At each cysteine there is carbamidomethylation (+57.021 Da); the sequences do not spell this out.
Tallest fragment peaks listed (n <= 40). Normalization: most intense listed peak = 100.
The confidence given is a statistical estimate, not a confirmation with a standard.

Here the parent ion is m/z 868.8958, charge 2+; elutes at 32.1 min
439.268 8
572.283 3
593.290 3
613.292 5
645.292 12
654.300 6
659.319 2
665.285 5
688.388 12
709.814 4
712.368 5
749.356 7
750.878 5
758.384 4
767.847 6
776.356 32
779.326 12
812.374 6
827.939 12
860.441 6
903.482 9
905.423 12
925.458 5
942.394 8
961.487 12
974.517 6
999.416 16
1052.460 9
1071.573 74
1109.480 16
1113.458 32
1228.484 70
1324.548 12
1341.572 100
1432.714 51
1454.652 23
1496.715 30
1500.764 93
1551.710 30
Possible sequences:
1) NAPILDNGYNEEEMK, 0.99
PTMs: none
Molecular formula: C73H113N19O28S
Calculated mass: 1735.7723 Da
Matched intensity: 45%
Backbone bonds with an ion: 9 of 14
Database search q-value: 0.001
Measured neutral mass: 1735.777 Da
Residues the ladder does not order: N1-A2, E11-K15
Marked peaks:
mz,ion
665.29,y5
779.33,y6
942.39,y7
999.42,y8
1113.46,y9
1228.48,y10
1341.57,y11
1454.65,y12
1551.71,y13
776.36,y13²⁺
1324.55,y11-NH3
767.85,y13-NH3²⁺

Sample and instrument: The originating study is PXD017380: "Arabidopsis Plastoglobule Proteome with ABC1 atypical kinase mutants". Organism of origin: Arabidopsis thaliana. The sample: strain: Col-0; time: 2.5 weeks growth; medium: soil, 16 hour photoperiod. Enzymatic digestion was performed using trypsin. Instrument for these spectra: Q Exactive.